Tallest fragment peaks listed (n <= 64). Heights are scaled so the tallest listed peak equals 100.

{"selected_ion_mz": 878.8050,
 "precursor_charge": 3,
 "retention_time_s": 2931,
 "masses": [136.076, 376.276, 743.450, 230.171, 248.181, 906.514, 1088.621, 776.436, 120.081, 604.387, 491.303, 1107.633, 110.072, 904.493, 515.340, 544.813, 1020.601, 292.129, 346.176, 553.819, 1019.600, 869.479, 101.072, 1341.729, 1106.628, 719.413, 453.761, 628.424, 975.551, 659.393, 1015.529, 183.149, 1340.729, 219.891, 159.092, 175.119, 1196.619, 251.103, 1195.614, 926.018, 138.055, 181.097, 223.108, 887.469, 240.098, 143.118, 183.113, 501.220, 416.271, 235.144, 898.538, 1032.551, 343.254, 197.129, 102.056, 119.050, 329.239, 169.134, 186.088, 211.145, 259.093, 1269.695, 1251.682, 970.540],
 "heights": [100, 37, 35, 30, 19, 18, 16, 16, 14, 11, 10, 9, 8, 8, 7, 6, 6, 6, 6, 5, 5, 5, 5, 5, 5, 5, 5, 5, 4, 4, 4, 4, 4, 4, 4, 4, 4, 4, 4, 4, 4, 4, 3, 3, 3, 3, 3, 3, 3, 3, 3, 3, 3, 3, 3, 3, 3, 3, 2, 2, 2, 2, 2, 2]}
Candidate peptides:
- (+229.16)-VSVLDYLSYAVYQQGDLDK(+229.16) (confidence 0.99)
Modifications: a TMT 6/10/11-plex tag on the N-terminus and a TMT 6/10/11-plex tag on K19
Formula: C115[13C]8H190N24[15N]2O37
Calculated monoisotopic mass: 2633.3994 Da
Precursor error: -2.4 ppm
Bond coverage: 18 of 18
Protein: Prolyl 4-hydroxylase subunit alpha-1 (P4HA1, P13674)
Taxon: Homo sapiens
Neutral mass: 2633.393 Da
Peaks accounted for: [(136.076, "imm Y"), (376.276, "y1"), (743.450, "b5"), (230.171, "whole tag"), (906.514, "b6"), (1088.621, "b8-H2O"), (776.436, "y5"), (604.387, "y3"), (491.303, "y2"), (904.493, "y6"), (515.340, "b3"), (1020.601, "b7 M+1"), (292.129, "YQ internal"), (1019.600, "b7"), (101.072, "imm Q"), (1341.729, "b10 M+1"), (1106.628, "b8"), (719.413, "y4"), (628.424, "b4"), (1015.529, "y7-NH3"), (1340.729, "b10"), (1196.619, "y8 M+1"), (251.103, "SY internal"), (1195.614, "y8"), (223.108, "SY-CO internal"), (887.469, "y6-NH3"), (416.271, "b2"), (1032.551, "y7"), (329.239, "b1"), (186.088, "QG internal"), (1269.695, "b9"), (1251.682, "b9-H2O")]

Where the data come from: Species of origin: Homo sapiens. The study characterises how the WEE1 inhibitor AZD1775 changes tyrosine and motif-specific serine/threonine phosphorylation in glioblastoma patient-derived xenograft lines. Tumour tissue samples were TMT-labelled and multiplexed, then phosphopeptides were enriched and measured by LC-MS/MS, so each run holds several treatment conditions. Proteolytic enzyme: trypsin. Fragmentation mode: HCD.